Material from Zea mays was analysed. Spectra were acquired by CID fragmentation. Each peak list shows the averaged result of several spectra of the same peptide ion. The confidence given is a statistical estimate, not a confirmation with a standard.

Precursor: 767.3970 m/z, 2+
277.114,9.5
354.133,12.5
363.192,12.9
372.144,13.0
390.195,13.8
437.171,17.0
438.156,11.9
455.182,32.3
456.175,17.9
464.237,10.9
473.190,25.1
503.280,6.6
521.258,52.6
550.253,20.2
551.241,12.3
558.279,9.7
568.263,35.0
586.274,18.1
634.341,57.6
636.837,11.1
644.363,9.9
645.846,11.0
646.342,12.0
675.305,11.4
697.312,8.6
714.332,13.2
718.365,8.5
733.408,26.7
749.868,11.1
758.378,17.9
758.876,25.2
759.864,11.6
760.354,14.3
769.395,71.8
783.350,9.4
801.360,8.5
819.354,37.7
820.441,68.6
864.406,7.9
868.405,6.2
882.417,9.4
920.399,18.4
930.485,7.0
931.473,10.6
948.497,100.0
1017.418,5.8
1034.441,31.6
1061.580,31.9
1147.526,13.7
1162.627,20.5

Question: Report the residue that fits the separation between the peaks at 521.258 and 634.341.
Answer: Peak-to-peak difference 113.083; matches leucine or isoleucine (L/I), residue mass 113.084.

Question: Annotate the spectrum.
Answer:
  363.192 y3
  464.237 y4
  521.258 y5
  634.341 y6
  733.408 y7
  820.441 y8
  948.497 y9
  1061.580 y10
  1162.627 y11
  645.846 y12(2+)
  372.144 b3
  473.190 b4
  586.274 b5
  714.332 b6
  801.360 b7
  930.485 y9-H2O
  931.473 y9-NH3
  636.837 y12-H2O(2+)
  354.133 b3-H2O
  455.182 b4-H2O
  568.263 b5-H2O
  697.312 b6-NH3
  783.350 b7-H2O
  882.417 b8-H2O
  558.279 a5
  758.378 p-H2O(2+)
  758.876 p-NH3(2+)
  646.342 y12(2+) 13C

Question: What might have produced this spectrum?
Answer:
1. ENQTIQSVLGTSTR | 99%

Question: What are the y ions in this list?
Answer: y3, y4, y5, y6, y7, y8, y9, y10, y11 and y12.